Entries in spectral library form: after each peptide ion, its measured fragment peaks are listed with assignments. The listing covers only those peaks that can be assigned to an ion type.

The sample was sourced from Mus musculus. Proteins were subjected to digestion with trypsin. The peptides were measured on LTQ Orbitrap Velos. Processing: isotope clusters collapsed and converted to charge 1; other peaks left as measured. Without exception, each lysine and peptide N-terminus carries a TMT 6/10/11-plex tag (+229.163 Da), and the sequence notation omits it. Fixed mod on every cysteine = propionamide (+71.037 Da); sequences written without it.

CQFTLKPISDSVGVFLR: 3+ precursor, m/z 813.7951
120.081	1	Imm-F
175.118	3	y1
230.170	4	intact tag
730.942	2	b8^2
773.957	1	y12^2
777.460	5	y7
780.393	1	b4
1076.587	2	b15^2
1189.652	10	y11
1250.729	8	b6
1662.923	4	b10
1906.082	2	b13
2005.124	2	b14
2439.374	100	precursor
ID confidence: 0.90

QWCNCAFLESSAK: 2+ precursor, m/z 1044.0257
120.080	4	Imm-F
159.091	5	Imm-W
230.168	100	intact tag
289.094	5	internal CN
330.231	31	a1
358.226	71	b1
360.132	2	internal NCA
376.273	29	y1
393.157	2	internal CAF
447.311	14	y2
516.307	16	a2
534.340	15	y3
544.303	24	b2
621.371	32	y4
690.353	14	a3
718.350	17	b3
750.412	21	y5
804.395	4	a4
832.389	14	b4
863.497	20	y6
978.439	19	a5
1006.433	18	b5
1010.562	19	y7
1077.474	23	b6
1081.606	17	y8
1196.540	4	a7
1224.536	24	b7
1255.650	10	y9
1337.617	11	b8
1369.686	9	y10
1466.662	7	b9
1543.742	9	y11
1553.698	3	b10
1729.812	4	y12
2087.029	21	precursor
ID confidence: 0.99

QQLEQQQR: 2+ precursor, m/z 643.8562
101.071	18	Imm-Q
112.087	9	Imm-R-NH3
158.092	8	y1-NH3
175.120	45	y1
230.171	62	intact tag
286.152	8	y2-NH3
303.177	7	y2
330.235	15	a1
358.229	28	b1
431.239	5	y3
486.289	38	b2
559.297	17	y4
571.374	6	a3
599.374	29	b3
688.337	6	y5
801.424	15	y6
856.477	21	b5
912.451	5	y7-NH3
929.483	23	y7
1286.709	100	precursor
ID confidence: 0.99

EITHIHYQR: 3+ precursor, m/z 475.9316
110.072	100	Imm-H
112.087	1	Imm-R-NH3
136.076	2	Imm-Y
175.119	8	y1
223.157	2	internal HI-CO
230.171	9	intact tag
251.151	3	internal HI
273.135	2	internal HY-CO
286.152	1	y2-NH3
301.130	3	internal HY
303.179	3	y2
358.697	7	y5^2
359.217	5	b1
444.304	2	a2
466.242	26	y3
472.298	10	b2
545.351	2	a3
555.335	8	b3-H2O
573.346	41	b3
586.276	3	y4-NH3
603.301	77	y4
682.411	15	a4
692.394	5	b4-H2O
710.406	38	b4
716.384	12	y5
853.443	5	y6
960.551	2	b6
1050.547	3	y8-NH3
ID confidence: 0.99

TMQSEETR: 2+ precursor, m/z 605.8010
102.055	8	Imm-E
158.093	8	y1-NH3
175.120	25	y1
230.172	22	intact tag
259.142	8	y2-NH3
276.168	43	y2
303.227	5	a1
331.221	11	b1
405.211	9	y3
462.266	7	b2
590.321	9	b3
677.354	11	b4
749.338	4	y6
806.398	18	b5
880.393	8	y7
907.447	5	a6
935.439	18	b6
1210.600	100	precursor
ID confidence: 0.99

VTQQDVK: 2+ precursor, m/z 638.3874
230.172	55	intact tag
301.247	15	a1
329.239	27	b1
376.280	12	y1
430.287	5	b2
475.349	22	y2
558.350	4	b3
590.375	7	y3
629.889	4	precursor-NH3^2
686.408	5	b4
718.439	7	y4
801.441	23	b5
900.509	6	b6
947.545	21	y6
1275.782	100	precursor
ID confidence: 0.99